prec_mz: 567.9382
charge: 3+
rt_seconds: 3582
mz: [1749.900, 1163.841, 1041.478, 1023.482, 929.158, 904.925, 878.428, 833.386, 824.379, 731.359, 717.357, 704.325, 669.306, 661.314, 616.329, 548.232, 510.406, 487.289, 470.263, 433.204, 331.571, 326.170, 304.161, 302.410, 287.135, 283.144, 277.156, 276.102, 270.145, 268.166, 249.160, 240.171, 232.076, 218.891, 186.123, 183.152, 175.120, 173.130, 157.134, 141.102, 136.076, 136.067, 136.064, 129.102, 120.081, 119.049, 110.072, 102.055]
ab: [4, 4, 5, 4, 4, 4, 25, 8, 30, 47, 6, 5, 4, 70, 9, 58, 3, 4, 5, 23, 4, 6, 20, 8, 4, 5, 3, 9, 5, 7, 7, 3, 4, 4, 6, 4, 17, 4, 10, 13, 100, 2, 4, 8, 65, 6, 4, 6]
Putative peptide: K[Carbamidomethyl]TSLEDFYLDEER, more likely than not, 75%; or [Carbamidomethyl]-KTSLEDFYLDEER, less likely, 15%
Precursor neutral mass: 1700.793 Da
What each peak is under the best match:
Imm-Y 136.08
y5 661.31
Imm-F 120.08
y4 548.23
b6 731.36
y6 824.38
b7 878.43
y3 433.20
y2 304.16
y1 175.12
b5 616.33
int. YL-CO 249.16
Imm-E 102.06
b8 1041.48
b2-NH3 270.15
b4-NH3 470.26
y2-NH3 287.14
b8-H2O 1023.48
b4 487.29
int. YL 277.16

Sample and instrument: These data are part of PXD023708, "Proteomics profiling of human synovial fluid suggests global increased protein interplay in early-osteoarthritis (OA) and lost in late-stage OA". Sample origin: Homo sapiens. Conditions of this sample: material: synovial fluid; clinical group: knee osteoarthritis. Protease used: trypsin. Peptides were fragmented with HCD and the spectra were recorded on Q Exactive HF-X.